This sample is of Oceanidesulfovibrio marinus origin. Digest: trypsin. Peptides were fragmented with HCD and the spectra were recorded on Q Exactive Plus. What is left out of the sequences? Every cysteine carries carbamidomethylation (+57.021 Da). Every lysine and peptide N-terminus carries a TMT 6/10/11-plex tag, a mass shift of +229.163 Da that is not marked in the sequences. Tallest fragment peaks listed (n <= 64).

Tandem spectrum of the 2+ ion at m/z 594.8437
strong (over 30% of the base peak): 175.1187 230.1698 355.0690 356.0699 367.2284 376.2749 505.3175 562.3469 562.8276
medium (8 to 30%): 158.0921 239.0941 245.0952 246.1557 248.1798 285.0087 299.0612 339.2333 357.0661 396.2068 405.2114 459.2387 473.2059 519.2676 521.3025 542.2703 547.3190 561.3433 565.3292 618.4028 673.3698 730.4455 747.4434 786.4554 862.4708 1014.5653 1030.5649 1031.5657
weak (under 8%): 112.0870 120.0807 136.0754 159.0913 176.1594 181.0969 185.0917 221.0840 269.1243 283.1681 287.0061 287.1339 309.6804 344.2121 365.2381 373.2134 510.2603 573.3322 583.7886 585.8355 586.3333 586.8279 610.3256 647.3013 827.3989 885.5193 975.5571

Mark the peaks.
175.1187	y1
730.4455	y6
344.2121	b1
459.2387	b2
673.3698	b4
786.4554	b5
885.5193	b6
1014.5653	b7
158.0921	y1-NH3
287.1339	y2-NH3
585.8355	precursor-H2O(2+)
586.3333	precursor-NH3(2+)
112.0870	immonium R-NH3
230.1698	intact tag

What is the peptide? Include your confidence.
NDLTLVER (99%)
Likely co-fragmented peptide: HPTPM[Oxidation]LDELEK, 3+, precursor 595.33. Ions: y1 376.2749, y2 505.3175, b3 565.3292, y3 618.4028, y4 747.4434, y5 862.4708, y6 975.5571